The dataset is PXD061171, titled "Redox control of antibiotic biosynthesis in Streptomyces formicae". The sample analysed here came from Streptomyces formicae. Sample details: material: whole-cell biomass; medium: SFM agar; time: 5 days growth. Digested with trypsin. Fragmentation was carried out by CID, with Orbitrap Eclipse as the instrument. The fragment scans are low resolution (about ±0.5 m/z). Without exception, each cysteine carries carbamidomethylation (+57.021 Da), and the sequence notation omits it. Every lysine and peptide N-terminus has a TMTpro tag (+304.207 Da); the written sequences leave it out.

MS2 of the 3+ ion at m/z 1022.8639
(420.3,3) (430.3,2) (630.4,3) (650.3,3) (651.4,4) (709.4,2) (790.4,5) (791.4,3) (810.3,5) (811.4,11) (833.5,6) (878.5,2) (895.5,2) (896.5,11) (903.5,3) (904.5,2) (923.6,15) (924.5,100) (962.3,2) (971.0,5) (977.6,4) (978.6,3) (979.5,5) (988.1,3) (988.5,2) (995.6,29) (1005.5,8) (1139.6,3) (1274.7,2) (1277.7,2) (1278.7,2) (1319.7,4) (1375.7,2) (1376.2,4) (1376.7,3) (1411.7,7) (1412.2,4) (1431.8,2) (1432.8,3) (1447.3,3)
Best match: ELPAYVQTATGAEGTQELLCAELAAR [highly likely, 90%]
Modifications: only the fixed ones | Calculated monoisotopic mass: 3065.5664 Da | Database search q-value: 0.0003 | Protein match: N-acetyltransferase domain-containing protein (KY5_5240c, A0A291QFC5) | Protein positions: 125-150 | Residues the ladder does not order: E1-Y5, Q7-A9, T10-E13, G14-L18, A21-E22, A24-R26
Assigned peaks: y4 (430.3), y6 (630.4), y7 (790.4), y8 (903.5), y13 (1431.8), y17 2+ (895.5), b5 (878.5), b6 (977.6), b9 (1277.7), b23 2+ (1375.7), y7 isotope (791.4), y8 isotope (904.5), b9 isotope (1278.7), y13 isotope (1432.8)